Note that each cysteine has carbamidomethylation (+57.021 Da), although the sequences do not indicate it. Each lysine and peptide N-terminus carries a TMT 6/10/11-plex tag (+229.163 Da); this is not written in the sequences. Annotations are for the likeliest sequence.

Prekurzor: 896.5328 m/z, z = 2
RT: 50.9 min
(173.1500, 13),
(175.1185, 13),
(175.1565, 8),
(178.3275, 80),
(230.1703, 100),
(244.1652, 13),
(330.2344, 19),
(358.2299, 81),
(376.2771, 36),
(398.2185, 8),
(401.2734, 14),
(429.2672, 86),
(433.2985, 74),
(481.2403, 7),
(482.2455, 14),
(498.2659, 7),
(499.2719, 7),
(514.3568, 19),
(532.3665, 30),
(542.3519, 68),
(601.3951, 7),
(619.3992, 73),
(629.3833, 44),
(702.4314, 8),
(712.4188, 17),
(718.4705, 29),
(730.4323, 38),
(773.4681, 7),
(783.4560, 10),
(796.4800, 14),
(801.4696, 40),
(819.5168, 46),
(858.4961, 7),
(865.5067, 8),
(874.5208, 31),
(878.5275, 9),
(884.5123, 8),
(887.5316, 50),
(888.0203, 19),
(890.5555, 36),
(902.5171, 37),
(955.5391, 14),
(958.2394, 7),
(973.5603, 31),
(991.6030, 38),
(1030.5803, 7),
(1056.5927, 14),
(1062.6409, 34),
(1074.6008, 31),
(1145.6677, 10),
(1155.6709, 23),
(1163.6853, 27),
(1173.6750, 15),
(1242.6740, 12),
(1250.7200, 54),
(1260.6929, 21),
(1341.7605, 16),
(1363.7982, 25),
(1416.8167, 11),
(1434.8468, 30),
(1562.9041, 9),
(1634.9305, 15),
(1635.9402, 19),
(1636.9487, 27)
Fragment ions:
376.2771,y1
433.2985,y2
532.3665,y3
619.3992,y4
718.4705,y5
819.5168,y6
890.5555,y7
991.6030,y8
1062.6409,y9
1163.6853,y10
1250.7200,y11
1363.7982,y12
1434.8468,y13
358.2299,b1
429.2672,b2
542.3519,b3
629.3833,b4
730.4323,b5
801.4696,b6
902.5171,b7
973.5603,b8
1074.6008,b9
1173.6750,b10
1260.6929,b11
601.3951,y4-H2O
1145.6677,y10-H2O
712.4188,b5-H2O
783.4560,b6-H2O
884.5123,b7-H2O
955.5391,b8-H2O
1056.5927,b9-H2O
1155.6709,b10-H2O
1341.7605,b12-H2O
330.2344,a1
401.2734,a2
514.3568,a3
874.5208,a7
887.5316,precursor-H2O++
888.0203,precursor-NH3++
230.1703,tag ion
Leading candidate: QALSTATATVSVGK (firm, 99%)
Mods: only the fixed ones | Precursor error: +0.2 ppm | Explained intensity: 81% | Protein match: Epiplakin (EPPK1, P58107) | Observed mass: 1791.051 Da | Order taken from the database: none

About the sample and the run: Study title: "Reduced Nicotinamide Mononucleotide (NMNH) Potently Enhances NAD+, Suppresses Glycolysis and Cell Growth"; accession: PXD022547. Sample source (organism): Homo sapiens. The sample: material: cultured cells. The protease used was trypsin. Instrument used: Orbitrap Fusion Lumos. Fragmentation used: HCD.